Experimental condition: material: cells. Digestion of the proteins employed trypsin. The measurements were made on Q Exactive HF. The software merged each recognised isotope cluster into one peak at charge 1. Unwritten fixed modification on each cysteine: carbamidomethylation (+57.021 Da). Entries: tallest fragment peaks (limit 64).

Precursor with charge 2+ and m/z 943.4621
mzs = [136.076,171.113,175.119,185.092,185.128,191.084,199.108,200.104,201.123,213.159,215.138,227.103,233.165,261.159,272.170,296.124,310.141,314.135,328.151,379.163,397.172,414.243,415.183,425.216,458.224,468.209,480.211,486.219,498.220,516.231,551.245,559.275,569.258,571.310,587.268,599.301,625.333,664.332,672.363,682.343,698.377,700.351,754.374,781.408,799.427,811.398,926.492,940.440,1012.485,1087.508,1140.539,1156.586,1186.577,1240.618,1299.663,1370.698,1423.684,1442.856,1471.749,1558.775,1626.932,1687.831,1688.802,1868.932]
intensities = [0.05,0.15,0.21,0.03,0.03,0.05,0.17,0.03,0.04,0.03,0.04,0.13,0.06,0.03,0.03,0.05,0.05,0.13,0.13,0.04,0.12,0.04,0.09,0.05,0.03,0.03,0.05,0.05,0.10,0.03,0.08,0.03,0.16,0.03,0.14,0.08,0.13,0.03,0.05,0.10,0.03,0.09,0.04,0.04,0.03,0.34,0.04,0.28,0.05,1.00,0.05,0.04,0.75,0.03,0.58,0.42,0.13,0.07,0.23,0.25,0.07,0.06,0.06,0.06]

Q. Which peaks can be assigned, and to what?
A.
* 175.119 = y1 +R
* 425.216 = y3 +SY
* 625.333 = y5 +SL
* 754.374 = y6 +E
* 811.398 = y7 +G
* 940.440 = y8 +E
* 1087.508 = y9 +F
* 1186.577 = y10 +V
* 1299.663 = y11 +L
* 1370.698 = y12 +A
* 1471.749 = y13 +T
* 1558.775 = y14 +S
* 1687.831 = y15 +E
* 199.108 = b2 +TP
* 328.151 = b3 +E
* 415.183 = b4 +S
* 516.231 = b5 +T
* 587.268 = b6 +A
* 700.351 = b7 +L
* 799.427 = b8 +V
* 310.141 = b3-H2O
* 397.172 = b4-H2O
* 498.220 = b5-H2O
* 569.258 = b6-H2O
* 682.343 = b7-H2O
* 781.408 = b8-H2O
* 171.113 = a2
* 559.275 = a6
* 185.128 = int(AL)
* 201.123 = int(SL)
* 213.159 = int(LV)
* 227.103 = int(PE)
* 296.124 = int(PES-H2O)
* 314.135 = int(PES)
* 486.219 = int(PESTA)
* 599.301 = int(PESTAL)
* 136.076 = imm(Y)

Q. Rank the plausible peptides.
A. TPESTALVFEGESLSYR
Conf.: 99%
Other contenders: none found

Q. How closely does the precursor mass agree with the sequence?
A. m/z calculated: 943.4625. Resulting error: -0.5 ppm.

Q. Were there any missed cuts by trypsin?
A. No missed sites.

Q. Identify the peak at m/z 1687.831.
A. m/z 1687.831 is identified as y15, representing the last 15 residues (ESTALVFEGESLSYR), charge 1+.